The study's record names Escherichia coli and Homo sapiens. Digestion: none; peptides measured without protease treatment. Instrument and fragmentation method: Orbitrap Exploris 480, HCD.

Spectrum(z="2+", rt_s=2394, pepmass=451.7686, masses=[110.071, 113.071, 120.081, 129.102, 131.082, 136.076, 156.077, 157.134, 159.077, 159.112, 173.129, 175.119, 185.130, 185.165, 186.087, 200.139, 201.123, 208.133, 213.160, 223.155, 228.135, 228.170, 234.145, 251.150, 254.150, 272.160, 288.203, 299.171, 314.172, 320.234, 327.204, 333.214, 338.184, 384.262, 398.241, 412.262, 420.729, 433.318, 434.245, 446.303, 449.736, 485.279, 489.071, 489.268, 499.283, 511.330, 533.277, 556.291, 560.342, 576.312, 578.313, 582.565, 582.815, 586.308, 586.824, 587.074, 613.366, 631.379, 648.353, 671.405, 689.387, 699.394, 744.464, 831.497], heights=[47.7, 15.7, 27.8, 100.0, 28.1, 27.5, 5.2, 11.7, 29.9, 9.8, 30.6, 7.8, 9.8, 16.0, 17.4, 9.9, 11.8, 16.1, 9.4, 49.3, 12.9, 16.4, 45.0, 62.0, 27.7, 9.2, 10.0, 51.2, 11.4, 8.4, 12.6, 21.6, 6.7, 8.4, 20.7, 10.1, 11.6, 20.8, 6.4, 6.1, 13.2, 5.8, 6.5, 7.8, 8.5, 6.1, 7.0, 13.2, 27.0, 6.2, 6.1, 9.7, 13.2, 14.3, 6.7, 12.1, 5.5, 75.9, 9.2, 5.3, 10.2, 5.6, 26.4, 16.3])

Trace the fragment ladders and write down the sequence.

The precursor has m/z 451.7686 and charge 2+, which gives a neutral mass of 901.523 Da.

y ladder (C-terminus first), start = water + proton (19.018):
y2 234.145: +215.127 = a gap consistent with K + S
y3 333.214: +99.069 = V
y4 446.303: +113.089 = L/I
y5 560.342: +114.039 = N
y6 631.379: +71.037 = A
y7 744.464: +113.085 = L/I
y8 831.497: +87.033 = S
Remaining mass between the last y ion and MH+: 71.03 = A

b ions: N-terminus first, starting mass one proton (1.007):
b2 159.077: +158.070 = a gap consistent with A + S, or G + T
b3 272.160: +113.083 = L/I

Sequence with mass gaps: ASLANLV[gap 215.127]. Read L as L or I.

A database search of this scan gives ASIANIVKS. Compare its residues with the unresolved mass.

- KS: calculated 215.127, observed 215.127
The peptide's calculated mass is 901.523 Da.

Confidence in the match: confident
Fragment assignments:
y2	234.145
y3	333.214
y4	446.303
y5	560.342
y6	631.379
y7	744.464
y8	831.497
b2	159.077
b3	272.160
y6-H2O	613.366
b3-H2O	254.150
a2	131.082
int(IAN)	299.171
int(NIV)	327.204
int(ANIV)	398.241